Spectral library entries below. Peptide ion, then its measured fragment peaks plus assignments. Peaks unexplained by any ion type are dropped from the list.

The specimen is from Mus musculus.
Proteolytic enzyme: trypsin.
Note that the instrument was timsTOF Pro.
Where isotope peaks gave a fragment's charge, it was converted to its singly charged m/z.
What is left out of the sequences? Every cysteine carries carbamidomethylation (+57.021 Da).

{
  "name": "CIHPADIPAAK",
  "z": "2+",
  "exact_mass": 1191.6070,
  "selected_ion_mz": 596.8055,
  "productMz": [218.15, 246.12, 284.12, 386.24, 393.17, 397.21, 411.18, 499.32, 565.29, 579.27, 685.38, 694.29, 779.38, 782.44, 807.38, 901.48, 919.49, 975.47],
  "relInt": [8, 6, 10, 49, 20, 16, 69, 17, 14, 14, 13, 64, 18, 100, 97, 13, 32, 15],
  "assignment": ["y2", "a2", "internal PAD", "y4", "b3-H2O", "internal PADI", "b3", "y5", "internal PADIPA", "b5", "y7", "b6", "a7", "y8", "b7", "y9-H2O", "y9", "b9"]
}
Estimated confidence: firm, 99%

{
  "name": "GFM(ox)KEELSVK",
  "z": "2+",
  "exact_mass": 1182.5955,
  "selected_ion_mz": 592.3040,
  "productMz": [446.29, 480.23, 490.26, 534.22, 545.27, 560.31, 563.79, 704.38, 738.31, 832.48, 874.43, 915.51, 1062.59],
  "relInt": [22, 13, 14, 14, 35, 30, 23, 100, 19, 86, 17, 42, 30],
  "assignment": ["y4", "b4", "y8++", "internal M(ox)KEE", "b5-CH4SO", "prec-CH4SO++", "y9++", "y6", "b6", "y7", "b8-CH4SO", "y8-CH4SO", "y9-CH4SO"]
}
Estimated confidence: firm, 99%

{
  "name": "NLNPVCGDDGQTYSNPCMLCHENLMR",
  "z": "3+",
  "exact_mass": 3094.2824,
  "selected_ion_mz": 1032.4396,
  "productMz": [228.13, 342.18, 439.23, 538.30, 644.24, 698.33, 799.39, 959.42, 1072.50, 1199.49, 1460.63, 1574.67, 1661.71, 1824.77, 1925.82, 2540.97, 2558.00, 2657.10, 2737.10, 2754.12, 2850.17, 2868.17, 2981.26, 3095.30],
  "relInt": [3, 7, 2, 6, 2, 2, 1, 2, 1, 5, 6, 2, 4, 2, 3, 2, 26, 2, 2, 99, 3, 42, 3, 100],
  "assignment": ["b2", "b3", "b4", "b5", "internal PVCGDD", "b6", "y6", "y7", "y8", "y20++", "y11", "y12", "y13", "y14", "y15", "y21-NH3", "y21", "y22", "y23-NH3", "y23", "y24-H2O", "y24", "y25", "prec"]
}
Estimated confidence: firm, 99%